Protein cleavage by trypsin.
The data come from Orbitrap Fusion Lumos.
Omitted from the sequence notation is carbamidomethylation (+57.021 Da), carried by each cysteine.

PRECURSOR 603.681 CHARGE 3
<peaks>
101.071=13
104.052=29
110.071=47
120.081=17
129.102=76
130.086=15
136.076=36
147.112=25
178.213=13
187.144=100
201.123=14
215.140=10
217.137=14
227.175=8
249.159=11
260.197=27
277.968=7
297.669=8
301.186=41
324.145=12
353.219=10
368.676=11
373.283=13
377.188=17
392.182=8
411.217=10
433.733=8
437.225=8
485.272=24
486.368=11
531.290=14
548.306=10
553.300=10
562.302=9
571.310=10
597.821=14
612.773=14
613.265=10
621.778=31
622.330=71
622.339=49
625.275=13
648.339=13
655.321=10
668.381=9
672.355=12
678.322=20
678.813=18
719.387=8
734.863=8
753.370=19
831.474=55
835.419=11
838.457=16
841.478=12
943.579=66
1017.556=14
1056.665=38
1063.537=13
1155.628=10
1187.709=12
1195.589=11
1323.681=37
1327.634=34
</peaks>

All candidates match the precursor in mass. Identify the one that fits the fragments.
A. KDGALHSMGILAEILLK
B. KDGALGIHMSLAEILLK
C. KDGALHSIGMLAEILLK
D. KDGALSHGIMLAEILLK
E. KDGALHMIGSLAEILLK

E, peptide KDGALHMIGSLAEILLK. b and y ions matched: 11 for A, 9 for B, 11 for C, 9 for D and 16 for E.

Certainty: 99%
Peak annotations: immonium M (104.052), immonium H (110.071), y1-H2O (129.102), y1-NH3 (130.086), y1 (147.112), y3++ (187.144), int(SL) (201.123), int(IL) (227.175), y2 (260.197), b7-NH3++ (368.676), y3 (373.283), b7++ (377.188), b8++ (433.733), b5 (485.272), y4 (486.368), b11-H2O++ (553.300), b11++ (562.302), b12++ (597.821), b6 (622.330), b7 (753.370), y9 (943.579), y10 (1056.665), y11 (1187.709), b13 (1323.681)